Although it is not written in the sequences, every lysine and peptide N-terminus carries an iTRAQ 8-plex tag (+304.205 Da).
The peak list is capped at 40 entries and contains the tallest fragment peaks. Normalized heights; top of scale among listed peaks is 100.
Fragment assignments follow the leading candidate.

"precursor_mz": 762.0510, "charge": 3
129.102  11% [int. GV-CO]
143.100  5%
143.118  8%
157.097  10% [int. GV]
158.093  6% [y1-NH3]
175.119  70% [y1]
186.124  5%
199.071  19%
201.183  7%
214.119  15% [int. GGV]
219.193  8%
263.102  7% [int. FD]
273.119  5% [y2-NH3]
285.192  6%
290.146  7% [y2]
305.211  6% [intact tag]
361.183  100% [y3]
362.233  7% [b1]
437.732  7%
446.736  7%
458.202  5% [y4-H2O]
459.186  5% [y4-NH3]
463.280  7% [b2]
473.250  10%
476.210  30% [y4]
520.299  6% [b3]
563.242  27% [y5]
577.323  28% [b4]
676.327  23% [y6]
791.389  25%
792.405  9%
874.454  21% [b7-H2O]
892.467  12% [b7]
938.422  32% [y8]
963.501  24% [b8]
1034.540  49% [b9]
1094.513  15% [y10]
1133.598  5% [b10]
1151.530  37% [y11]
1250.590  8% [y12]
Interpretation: GTGGVDTAAVGGVFDISN[Deamidated]ADR
Posterior probability: 99%
Elemental formula: C89[13C]7H154N27[15N]O36 | Precursor error: +1.1 ppm | Backbone bonds with an ion: 16 of 20 | Precursor neutral mass: 2283.131 Da

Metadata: Organism: Acanthochromis polyacanthus. Sample details: material: whole brain; time: juvenile, 5 weeks old; extract: protein, tryptic peptides, SCX fractionated; mixed channels: control and elevated CO2 (short-term, long-term, inter-generational) for sensitive and tolerant parental phenotypes. The enzyme used for digestion was trypsin. Measured on Q Exactive HF.